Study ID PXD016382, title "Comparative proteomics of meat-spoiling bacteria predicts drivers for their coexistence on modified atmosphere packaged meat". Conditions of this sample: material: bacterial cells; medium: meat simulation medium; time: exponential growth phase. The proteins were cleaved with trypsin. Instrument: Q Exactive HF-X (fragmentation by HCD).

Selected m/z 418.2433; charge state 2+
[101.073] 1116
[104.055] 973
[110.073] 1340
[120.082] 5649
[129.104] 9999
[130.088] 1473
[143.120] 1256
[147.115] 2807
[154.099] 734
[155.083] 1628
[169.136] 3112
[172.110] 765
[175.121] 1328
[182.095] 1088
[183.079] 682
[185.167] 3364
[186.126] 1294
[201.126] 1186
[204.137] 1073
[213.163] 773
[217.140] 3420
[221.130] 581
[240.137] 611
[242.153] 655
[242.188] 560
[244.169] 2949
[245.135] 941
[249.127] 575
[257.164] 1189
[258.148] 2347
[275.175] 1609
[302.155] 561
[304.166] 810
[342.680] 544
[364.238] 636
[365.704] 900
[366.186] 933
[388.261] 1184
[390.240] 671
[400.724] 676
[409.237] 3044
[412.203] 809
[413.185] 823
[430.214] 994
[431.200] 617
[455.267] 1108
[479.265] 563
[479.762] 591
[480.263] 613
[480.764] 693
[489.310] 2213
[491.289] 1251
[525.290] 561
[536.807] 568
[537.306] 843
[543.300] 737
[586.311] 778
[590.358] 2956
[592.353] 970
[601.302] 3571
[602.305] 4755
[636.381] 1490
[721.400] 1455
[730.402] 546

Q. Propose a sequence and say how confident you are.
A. QAFTIQK
ID confidence: 99%

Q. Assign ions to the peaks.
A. 101.073 -> a1 | 120.082 -> F immonium | 129.104 -> y1-H2O | 130.088 -> y1-NH3 | 147.115 -> y1 | 172.110 -> a2 | 182.095 -> b2-H2O | 183.079 -> b2-NH3 | 257.164 -> y2-H2O | 258.148 -> y2-NH3 | 275.175 -> y2 | 388.261 -> y3 | 409.237 -> p-H2O^2 | 430.214 -> b4-H2O | 431.200 -> b4-NH3 | 489.310 -> y4 | 543.300 -> b5-H2O | 636.381 -> y5

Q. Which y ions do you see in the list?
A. y1, y2, y3, y4 and y5.